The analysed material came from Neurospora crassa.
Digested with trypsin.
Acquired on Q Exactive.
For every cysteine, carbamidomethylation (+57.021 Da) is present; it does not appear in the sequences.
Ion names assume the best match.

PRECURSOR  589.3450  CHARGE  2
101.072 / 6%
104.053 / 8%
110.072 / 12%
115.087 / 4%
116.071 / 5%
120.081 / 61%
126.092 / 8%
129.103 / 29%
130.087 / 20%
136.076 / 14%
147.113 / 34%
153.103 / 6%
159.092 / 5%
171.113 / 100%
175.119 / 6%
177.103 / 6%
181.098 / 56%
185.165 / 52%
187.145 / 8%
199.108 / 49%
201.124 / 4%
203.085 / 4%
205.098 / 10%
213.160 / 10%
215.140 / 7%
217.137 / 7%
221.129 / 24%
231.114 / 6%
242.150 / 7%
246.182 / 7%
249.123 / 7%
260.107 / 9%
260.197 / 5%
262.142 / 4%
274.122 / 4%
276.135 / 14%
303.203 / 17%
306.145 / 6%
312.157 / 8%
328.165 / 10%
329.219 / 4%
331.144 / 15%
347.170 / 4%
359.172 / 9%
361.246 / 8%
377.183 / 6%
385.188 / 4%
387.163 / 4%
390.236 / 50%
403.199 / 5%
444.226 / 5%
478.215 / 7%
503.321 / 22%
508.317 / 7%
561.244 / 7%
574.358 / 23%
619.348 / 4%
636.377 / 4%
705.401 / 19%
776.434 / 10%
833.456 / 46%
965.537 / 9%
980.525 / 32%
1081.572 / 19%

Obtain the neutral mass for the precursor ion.
That works out to 1176.675 Da: (m/z − 1.00728) × 2.

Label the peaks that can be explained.
y_1 +K 147.113
y_2 +L 260.197
y_3 +T 361.246
y_4 +F 508.317
y_5 +Q 636.377
y_8 +DTI 965.537
b_2 +LV 213.160
y_1-H2O 129.103
y_1-NH3 130.087
y_5-NH3 619.348
a_2 185.165
internal QFT-H2O 359.172
internal QFT 377.183
immonium Q 101.072
immonium F 120.081

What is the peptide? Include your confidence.
1) LVDTIQFTLK - 0.99

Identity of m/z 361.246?
Peak m/z 361.246 -> y_3: the last 3 residues (TLK), charge 1+.

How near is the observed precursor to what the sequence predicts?
That is an error of 0.0 ppm, since the calculated m/z is 589.3450.

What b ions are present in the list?
b2.

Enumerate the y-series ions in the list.
y1, y2, y3, y4, y5 and y8.